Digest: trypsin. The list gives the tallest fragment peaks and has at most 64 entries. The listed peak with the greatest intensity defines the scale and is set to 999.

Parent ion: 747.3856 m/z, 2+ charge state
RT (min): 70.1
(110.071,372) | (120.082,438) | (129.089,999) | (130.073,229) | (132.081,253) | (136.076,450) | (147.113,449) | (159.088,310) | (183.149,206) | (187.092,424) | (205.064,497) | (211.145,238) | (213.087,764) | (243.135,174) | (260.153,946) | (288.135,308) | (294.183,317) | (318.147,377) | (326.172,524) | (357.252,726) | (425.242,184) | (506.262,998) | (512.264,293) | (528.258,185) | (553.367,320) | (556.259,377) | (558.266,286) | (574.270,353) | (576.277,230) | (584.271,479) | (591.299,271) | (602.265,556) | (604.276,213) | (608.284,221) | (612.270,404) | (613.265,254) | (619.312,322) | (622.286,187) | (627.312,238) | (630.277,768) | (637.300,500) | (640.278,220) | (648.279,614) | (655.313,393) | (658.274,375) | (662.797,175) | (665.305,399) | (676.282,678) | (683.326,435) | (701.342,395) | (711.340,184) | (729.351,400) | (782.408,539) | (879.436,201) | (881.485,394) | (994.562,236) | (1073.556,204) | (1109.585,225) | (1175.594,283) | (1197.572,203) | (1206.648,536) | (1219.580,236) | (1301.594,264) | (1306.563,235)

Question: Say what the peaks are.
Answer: y4 506.262; y6 782.408; y10 1206.648; imm Y 136.076; y1 147.113; imm F 120.082; y7 881.485; y2 294.183; b2 288.135; y8 994.562; y9 1109.585

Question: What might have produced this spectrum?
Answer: TWPDIVYLPDFK
ID confidence: high
Other possibilities: none found

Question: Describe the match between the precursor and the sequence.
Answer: Using the theoretical m/z of 747.3874, one obtains an error of -2.4 ppm.

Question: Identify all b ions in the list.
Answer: b2.